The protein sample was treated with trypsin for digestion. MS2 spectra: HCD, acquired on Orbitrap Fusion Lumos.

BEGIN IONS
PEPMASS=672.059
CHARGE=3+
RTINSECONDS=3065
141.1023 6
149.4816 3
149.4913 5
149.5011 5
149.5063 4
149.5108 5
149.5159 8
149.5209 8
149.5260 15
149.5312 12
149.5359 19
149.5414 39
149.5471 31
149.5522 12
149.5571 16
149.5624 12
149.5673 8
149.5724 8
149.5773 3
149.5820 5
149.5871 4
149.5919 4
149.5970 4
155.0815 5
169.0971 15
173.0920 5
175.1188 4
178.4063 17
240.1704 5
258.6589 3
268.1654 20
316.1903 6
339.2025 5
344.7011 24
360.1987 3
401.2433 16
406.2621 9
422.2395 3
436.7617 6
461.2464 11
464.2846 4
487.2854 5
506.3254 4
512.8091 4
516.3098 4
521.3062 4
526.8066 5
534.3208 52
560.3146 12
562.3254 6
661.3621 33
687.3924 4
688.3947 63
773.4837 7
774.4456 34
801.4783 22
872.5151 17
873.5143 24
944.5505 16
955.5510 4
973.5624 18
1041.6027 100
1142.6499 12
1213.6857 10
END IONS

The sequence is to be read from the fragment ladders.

At charge 3+, a precursor m/z of 672.059 gives a neutral mass of 2013.155 Da.

From the C-terminus, the y series, with water plus one proton (19.018) as its origin:
y1 175.1188: +156.1010 = R
y3 360.1987: +185.0799 = a gap that may be A + N, or G + Q (this step gives no order)
y4 461.2464: +101.0477 = T
y5 560.3146: +99.0682 = V
y6 661.3621: +101.0475 = T
y7 774.4456: +113.0835 = L/I
y8 873.5143: +99.0687 = V
y9 944.5505: +71.0362 = A
y10 1041.6027: +97.0522 = P
y11 1142.6499: +101.0472 = T
y12 1213.6857: +71.0358 = A
Intact peptide (MH+) less the final y ion: 800.48 = a stretch of undetermined residues

b series read N-terminus first; origin at a proton (1.007):
b1 406.2621: +405.2548 = T with the terminal +304.21
b2 534.3208: +128.0587 = Q
b4 688.3947: +154.0739 = a gap that may be G + P (this step gives no order)
b5 801.4783: +113.0836 = L/I
b6 872.5151: +71.0368 = A
b7 973.5624: +101.0473 = T

Together the steps give [TMTpro]-TQ[gap 154.0739]LATPAVLTVT[gap 185.0799]R, with each open stretch written as its mass. L stands for leucine or isoleucine, which have the same mass.

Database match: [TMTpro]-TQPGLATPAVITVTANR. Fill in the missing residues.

- PG: calculated 154.074, observed 154.0739
- AN: calculated 185.080, observed 185.0799
Total: 2013.154 Da calculated, 2013.155 Da from the precursor.

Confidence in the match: almost certain
Annotation: y10 1041.6027, b4 688.3947, b2 534.3208, y7 774.4456, y6 661.3621, y8 873.5143, b5 801.4783, int PGL 268.1654, b7 973.5624, b6 872.5151, y9 944.5505, int PA 169.0971, y11 1142.6499, y5 560.3146, y4 461.2464, y12 1213.6857, b1 406.2621, a5 773.4837, int PA-CO 141.1023, int AT 173.0920, int PG 155.0815, int PGLA 339.2025, b7-H2O 955.5510, y10²⁺ 521.3062, b2-H2O 516.3098, y1 175.1188, a2 506.3254, y3 360.1987